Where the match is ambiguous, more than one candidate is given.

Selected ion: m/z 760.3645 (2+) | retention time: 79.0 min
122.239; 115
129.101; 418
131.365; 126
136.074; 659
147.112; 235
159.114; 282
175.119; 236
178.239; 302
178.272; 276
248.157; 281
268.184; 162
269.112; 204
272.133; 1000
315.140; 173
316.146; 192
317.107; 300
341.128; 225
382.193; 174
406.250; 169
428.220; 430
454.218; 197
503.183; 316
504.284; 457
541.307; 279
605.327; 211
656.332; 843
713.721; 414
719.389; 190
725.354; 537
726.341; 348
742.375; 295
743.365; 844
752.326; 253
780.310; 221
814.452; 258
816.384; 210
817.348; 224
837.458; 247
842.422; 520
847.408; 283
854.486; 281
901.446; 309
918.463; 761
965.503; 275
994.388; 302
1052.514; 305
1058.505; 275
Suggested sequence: DSNWVAQNTPM[Oxidation]IK
Conf.: very strong, 99%
Molecular formula: C65H102N18O22S
Precursor mass error: +0.5 ppm
Explained intensity: 19%
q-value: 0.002
Observed mass: 1518.714 Da
Residues whose order the peaks leave open: D1-N3, A6-N8, P10-I12
Assigned peaks: 918.46: y8+ | 504.28: y4+ | 129.10: y1-H2O+ | 503.18: b4+ | 901.45: y8-NH3+ | 317.11: b3+ | 147.11: y1+ | 605.33: y5+

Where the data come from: Recorded for this sample: organism: Saccharomyces cerevisiae. Protease for the digest: trypsin. Dissociation method: HCD.